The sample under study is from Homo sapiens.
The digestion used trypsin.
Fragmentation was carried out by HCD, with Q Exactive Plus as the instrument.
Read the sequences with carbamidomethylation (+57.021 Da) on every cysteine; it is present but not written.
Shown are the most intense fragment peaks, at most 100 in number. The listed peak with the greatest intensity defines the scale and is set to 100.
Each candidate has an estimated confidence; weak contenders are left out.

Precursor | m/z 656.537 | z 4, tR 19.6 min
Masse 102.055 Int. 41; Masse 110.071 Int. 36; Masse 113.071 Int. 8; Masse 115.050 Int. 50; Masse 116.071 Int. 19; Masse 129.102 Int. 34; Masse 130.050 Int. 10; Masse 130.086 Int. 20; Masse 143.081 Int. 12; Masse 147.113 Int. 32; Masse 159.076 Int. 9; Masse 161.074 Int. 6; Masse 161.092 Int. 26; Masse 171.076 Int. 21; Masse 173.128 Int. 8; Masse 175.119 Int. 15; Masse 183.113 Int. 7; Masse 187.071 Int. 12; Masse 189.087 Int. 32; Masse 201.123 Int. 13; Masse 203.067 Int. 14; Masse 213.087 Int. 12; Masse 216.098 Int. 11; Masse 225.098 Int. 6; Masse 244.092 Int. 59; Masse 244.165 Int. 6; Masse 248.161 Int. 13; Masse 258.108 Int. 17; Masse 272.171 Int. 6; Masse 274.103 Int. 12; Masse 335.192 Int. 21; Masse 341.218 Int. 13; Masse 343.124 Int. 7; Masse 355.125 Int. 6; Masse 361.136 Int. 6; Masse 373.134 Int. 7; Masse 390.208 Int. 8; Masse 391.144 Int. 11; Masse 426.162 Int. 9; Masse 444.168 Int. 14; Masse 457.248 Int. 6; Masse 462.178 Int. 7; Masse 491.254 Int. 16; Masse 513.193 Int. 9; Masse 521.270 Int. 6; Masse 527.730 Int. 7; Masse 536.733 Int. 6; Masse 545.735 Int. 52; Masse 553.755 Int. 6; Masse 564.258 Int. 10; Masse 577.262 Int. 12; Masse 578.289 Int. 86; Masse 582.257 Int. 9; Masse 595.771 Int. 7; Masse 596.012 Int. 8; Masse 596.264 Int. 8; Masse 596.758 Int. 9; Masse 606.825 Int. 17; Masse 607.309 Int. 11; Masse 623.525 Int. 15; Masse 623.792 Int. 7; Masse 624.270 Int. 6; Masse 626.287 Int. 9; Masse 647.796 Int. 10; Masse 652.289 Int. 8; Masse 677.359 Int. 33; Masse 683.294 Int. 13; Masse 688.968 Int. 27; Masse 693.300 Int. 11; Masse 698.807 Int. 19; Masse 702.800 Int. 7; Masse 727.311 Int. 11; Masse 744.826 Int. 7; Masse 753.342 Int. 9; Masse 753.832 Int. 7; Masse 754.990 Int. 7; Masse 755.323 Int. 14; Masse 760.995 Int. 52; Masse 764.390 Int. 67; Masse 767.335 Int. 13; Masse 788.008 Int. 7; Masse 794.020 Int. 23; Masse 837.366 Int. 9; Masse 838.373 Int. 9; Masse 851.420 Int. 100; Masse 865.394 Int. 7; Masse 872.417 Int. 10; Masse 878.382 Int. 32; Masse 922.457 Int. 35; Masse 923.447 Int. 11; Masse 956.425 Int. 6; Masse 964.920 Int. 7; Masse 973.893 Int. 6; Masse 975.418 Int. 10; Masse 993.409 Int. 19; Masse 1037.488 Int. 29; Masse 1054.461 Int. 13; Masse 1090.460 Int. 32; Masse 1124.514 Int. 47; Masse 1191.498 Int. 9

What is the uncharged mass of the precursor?
Take the m/z, subtract 1.00728, multiply what remains by 4, and you get 2622.119 Da.

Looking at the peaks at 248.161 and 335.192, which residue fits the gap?
Observed difference: 87.031. Matching residue: serine (S). Residue mass: 87.032.

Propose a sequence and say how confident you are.
1. GGEVTDHSVRDQDHPDGQENDSTK (99%)

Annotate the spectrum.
[(102.055, "imm(E)"), (110.071, "imm(H)"), (115.050, "b2+"), (116.071, "y2-NH3++"), (129.102, "y1-H2O+"), (130.086, "y1-NH3+"), (147.113, "y1+"), (216.098, "a3+"), (244.092, "b3+"), (248.161, "y2+"), (335.192, "y3+"), (536.733, "y10-H2O++"), (545.735, "y10++"), (564.258, "y5+"), (577.262, "b11++"), (688.968, "y18+++"), (693.300, "y6+"), (698.807, "b13++"), (727.311, "y19+++"), (760.995, "y20+++"), (767.335, "b14++"), (794.020, "y21+++"), (878.382, "y8+"), (993.409, "y9+"), (1090.460, "y10+")]